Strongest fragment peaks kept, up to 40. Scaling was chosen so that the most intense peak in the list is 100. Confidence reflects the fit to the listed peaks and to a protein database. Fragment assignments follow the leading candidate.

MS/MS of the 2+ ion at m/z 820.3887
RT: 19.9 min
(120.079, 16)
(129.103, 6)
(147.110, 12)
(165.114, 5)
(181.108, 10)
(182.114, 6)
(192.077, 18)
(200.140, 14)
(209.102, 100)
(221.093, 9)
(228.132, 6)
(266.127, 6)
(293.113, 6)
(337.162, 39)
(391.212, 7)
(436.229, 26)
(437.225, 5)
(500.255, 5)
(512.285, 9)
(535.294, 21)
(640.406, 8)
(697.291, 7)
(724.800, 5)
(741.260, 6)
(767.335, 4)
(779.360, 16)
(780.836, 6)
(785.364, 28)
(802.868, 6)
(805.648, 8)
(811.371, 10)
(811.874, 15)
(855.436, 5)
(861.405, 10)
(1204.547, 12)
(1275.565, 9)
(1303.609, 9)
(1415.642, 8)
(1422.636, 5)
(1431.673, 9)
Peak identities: 147.110 (y1 +K); 512.285 (y4 +FFA); 861.405 (y7 +GYE); 1204.547 (y10 +VED); 1303.609 (y11 +V); 1431.673 (y12 +Q); 209.102 (b2 +AH); 337.162 (b3 +Q); 436.229 (b4 +V); 535.294 (b5 +V); 779.360 (b7 +ED); 1275.565 (b11); 1422.636 (b12 +F); 129.103 (y1-H2O); 200.140 (y2-H2O); 181.108 (a2); 811.371 (precursor-H2O++); 811.874 (precursor-NH3++); 221.093 (internal GY); 228.132 (internal QV); 293.113 (internal YE); 120.079 (imm(F))
Matches:
1. AHQVVEDGYEFFAK (prob. 99%)
Modifications: none
Elemental formula: C76H106N18O23
Monoisotopic mass: 1638.7678 Da
Error: -3.0 ppm
Explained intensity: 72%
Backbone bonds with an ion: 9 of 13
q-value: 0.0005
Precursor neutral mass: 1638.763 Da
Stretches of unproven order: A1-H2, E6-D7, G8-E10

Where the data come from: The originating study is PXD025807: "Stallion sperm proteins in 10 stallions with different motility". The sample was taken from Equus caballus. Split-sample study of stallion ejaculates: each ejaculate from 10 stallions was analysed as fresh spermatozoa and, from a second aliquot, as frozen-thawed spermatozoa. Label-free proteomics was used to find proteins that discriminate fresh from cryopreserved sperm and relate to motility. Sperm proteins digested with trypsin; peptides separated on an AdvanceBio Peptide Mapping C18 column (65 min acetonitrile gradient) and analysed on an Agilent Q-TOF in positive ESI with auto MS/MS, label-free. Experimental condition: material: spermatozoa; method: reversed-phase UHPLC, positive ESI, Q-TOF, auto MS/MS, label-free. The digestion used trypsin. The technique used to fragment the peptides was CID.